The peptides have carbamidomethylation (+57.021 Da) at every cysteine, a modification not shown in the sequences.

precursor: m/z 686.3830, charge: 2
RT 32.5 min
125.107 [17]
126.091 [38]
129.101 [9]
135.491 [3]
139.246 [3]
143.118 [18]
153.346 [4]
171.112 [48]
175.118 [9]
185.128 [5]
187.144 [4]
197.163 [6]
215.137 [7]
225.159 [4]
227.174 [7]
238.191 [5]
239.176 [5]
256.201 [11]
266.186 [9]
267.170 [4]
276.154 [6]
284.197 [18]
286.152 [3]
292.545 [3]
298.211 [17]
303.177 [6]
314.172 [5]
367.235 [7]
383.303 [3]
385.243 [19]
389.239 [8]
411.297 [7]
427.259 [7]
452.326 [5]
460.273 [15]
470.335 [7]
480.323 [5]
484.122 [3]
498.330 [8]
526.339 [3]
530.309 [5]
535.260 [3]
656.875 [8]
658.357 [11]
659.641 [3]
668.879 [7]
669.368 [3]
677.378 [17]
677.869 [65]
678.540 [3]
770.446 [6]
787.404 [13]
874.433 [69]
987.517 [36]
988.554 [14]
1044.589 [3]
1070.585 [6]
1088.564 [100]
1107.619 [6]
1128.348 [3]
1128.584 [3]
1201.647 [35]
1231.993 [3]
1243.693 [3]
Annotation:
| m/z | ion |
|---|---|
| 175.118 | y1+ +R |
| 303.177 | y2+ +Q |
| 658.357 | y5+ +QNI |
| 787.404 | y6+ +E |
| 874.433 | y7+ +S |
| 987.517 | y8+ +I |
| 1088.564 | y9+ +T |
| 1201.647 | y10+ +L |
| 171.112 | b1+ +[Acetyl]-K |
| 284.197 | b2+ +L |
| 385.243 | b3+ +T |
| 498.330 | b4+ +I |
| 286.152 | y2-NH3+ |
| 266.186 | b2-H2O+ |
| 267.170 | b2-NH3+ |
| 367.235 | b3-H2O+ |
| 143.118 | a1+ |
| 256.201 | a2+ |
| 470.335 | a4+ |
| 677.378 | parent-H2O++ |
| 677.869 | parent-NH3++ |
| 187.144 | int(LT-CO) |
| 215.137 | int(LT) |
Peptide matches:
1. [Acetyl]-KLTISEQNIQR, 0.99
Modifications: acetylation on the N-terminus; Theoretical neutral mass: 1370.7518 Da; Error: -0.2 ppm; Intensity explained: 66%; Cleavages seen: 8 of 10; Protein's organism: Homo sapiens; Measured neutral mass: 1370.751 Da

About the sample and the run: The biological source of the sample is Homo sapiens. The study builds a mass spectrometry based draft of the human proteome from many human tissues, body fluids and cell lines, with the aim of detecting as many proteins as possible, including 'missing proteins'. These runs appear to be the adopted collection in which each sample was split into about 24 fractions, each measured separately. Cleaved with trypsin. Peptide fragmentation: HCD.